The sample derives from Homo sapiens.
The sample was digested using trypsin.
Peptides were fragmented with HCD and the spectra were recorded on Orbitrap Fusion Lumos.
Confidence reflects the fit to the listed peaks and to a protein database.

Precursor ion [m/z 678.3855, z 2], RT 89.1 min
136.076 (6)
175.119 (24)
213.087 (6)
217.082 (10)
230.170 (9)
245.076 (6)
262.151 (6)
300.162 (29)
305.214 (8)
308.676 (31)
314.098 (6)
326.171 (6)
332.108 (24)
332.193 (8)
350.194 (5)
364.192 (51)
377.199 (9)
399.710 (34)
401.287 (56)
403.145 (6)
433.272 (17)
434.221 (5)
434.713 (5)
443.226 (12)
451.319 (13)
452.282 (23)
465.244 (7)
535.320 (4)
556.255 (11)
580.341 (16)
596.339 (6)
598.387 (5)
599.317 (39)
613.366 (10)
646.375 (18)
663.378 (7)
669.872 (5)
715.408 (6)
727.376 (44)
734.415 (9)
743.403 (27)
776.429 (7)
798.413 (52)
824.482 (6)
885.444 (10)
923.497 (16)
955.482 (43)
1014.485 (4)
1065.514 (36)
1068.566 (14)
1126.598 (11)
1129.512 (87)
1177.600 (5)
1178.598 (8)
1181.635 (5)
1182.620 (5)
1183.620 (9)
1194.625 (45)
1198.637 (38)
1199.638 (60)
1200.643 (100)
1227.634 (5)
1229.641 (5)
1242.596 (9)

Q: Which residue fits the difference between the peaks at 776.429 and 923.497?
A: The match is phenylalanine (F): gap 147.068, residue mass 147.068.

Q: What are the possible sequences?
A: [+304.2071]-QFYPDLIR
Confidence: 0.99

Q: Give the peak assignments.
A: 401.287 = y3; 955.482 = b5; 743.403 = b3; 175.119 = y1; 433.272 = b1; 580.341 = b2; 923.497 = y7; 1068.566 = b6; 613.366 = y5; 305.214 = intact tag; 776.429 = y6; 326.171 = internal PDL; 136.076 = imm. Y; 596.339 = y5-NH3; 715.408 = a3; 669.872 = precursor-NH3^2

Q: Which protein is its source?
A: Methanethiol oxidase (SELENBP1, Q13228), residues 412 to 419.